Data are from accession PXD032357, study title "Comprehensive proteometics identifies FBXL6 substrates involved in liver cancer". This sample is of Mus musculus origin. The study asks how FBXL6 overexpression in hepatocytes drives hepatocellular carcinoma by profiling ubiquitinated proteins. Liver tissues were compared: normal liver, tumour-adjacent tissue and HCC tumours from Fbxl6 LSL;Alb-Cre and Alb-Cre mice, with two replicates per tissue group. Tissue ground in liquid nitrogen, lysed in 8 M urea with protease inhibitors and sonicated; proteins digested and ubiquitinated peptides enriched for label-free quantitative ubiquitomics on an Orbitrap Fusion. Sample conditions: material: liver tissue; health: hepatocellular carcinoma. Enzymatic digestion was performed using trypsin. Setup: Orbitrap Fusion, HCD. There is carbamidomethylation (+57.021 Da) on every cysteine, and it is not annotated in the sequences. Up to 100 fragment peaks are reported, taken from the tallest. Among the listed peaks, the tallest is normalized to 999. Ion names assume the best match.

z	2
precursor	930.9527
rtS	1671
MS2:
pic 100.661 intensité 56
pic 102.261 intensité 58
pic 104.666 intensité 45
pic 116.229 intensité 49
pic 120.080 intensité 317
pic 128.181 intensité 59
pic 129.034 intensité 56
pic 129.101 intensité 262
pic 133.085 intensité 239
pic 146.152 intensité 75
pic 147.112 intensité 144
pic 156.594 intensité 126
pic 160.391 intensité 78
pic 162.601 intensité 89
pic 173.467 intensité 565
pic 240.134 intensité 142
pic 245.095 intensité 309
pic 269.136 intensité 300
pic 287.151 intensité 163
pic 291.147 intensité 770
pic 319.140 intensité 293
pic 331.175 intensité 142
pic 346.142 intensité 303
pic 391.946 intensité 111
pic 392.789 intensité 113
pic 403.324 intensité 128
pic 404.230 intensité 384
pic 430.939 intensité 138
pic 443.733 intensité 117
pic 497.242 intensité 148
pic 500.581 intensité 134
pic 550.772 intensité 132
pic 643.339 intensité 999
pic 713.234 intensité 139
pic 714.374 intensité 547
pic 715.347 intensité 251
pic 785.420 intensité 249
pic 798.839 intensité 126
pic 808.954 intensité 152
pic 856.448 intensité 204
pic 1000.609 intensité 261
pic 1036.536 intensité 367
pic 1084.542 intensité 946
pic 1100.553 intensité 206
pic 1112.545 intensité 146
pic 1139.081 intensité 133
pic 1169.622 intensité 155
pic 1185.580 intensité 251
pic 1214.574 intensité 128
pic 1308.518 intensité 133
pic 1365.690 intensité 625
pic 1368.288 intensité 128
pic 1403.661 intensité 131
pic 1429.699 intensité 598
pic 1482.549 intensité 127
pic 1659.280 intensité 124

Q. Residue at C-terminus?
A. Lysine (K)

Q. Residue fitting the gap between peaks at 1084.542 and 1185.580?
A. Gap: 101.038 | Match: threonine (T) | Residue mass: 101.048

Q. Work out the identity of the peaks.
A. 147.112 [y1 +K], 643.339 [y6], 714.374 [y7 +A], 785.420 [y8 +A], 856.448 [y9 +A], 1084.542 [y11 +PM], 1185.580 [y12 +T], 1429.699 [y14 +PM[+15.9949]], 715.347 [y14 2+], 319.140 [b4], 129.101 [y1-H2O], 291.147 [a4], 240.134 [int AAP], 346.142 [int PM[+15.9949]T], 120.080 [imm. F]

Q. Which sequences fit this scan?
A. {"GGGFLPM[+15.9949]TPMAAAPEGNVK": "98%"}

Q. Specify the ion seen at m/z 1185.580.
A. You are looking at y12 at m/z 1185.580, which corresponds to the last 12 residues (TPMAAAPEGNVK), charge 1+.

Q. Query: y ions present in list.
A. y1, y6, y7, y8, y9, y11, y12 and y14.

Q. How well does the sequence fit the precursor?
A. The mass error is -0.1 ppm, as the calculated m/z is 930.9528.

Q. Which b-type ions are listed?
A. b4.